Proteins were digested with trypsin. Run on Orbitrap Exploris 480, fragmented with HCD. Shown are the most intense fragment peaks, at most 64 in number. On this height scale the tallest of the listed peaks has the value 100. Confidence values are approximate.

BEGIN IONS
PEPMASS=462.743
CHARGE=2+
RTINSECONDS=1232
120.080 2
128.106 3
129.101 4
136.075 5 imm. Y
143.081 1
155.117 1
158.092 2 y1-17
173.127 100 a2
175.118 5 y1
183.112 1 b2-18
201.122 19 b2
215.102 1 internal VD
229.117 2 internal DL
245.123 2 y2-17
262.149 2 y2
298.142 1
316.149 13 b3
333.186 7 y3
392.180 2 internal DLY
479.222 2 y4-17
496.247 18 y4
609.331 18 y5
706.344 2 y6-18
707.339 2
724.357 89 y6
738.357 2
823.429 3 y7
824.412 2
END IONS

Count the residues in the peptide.
8 amino acid residues.

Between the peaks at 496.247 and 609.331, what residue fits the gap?
The spacing comes out at 113.084. That corresponds to leucine or isoleucine (L/I), residue mass 113.084.

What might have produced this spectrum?
TVDLYASR (0.99)

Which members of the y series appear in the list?
y1, y2, y3, y4, y5, y6 and y7.